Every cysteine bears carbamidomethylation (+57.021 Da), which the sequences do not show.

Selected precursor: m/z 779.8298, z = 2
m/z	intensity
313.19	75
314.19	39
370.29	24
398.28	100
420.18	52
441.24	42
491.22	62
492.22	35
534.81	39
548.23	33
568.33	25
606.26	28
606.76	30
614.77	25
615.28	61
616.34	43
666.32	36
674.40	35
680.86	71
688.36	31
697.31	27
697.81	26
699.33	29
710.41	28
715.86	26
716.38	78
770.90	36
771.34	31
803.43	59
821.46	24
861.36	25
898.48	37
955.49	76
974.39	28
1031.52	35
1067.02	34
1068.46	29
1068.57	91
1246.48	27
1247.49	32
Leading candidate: SM[+15.9949]ANAGPNTNGSQFF
Probability correct: 80%
Other candidates: SMANSGPNTNGSQFF (prob. 15%)
Assigned peaks (top candidate): y2+ (313.19), b4+ (420.18), y3+ (441.24), b5+ (491.22), b6+ (548.23), y5-NH3+ (568.33), y6+ (699.33), precursor-H2O++ (770.90), b10+ (974.39), b11+ (1031.52), y10+ (1068.57), b13+ (1246.48)

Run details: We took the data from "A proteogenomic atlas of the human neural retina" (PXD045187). The sample was prepared from Homo sapiens. Proteogenomic atlas of the healthy human neural retina, combining long-read RNA sequencing, whole-genome sequencing and shotgun proteomics to find novel transcript and protein isoforms. Neural retina from three donors without visual impairment was digested with several proteases to maximise coverage and searched against a custom database of predicted novel open reading frames. Recorded for this sample: material: neural retina; clinical group: healthy (no visual impairment). Protease used: chymotrypsin. Tandem mass spectra were obtained on timsTOF Pro 2. MS2 resolution: low (0.5 m/z tolerance).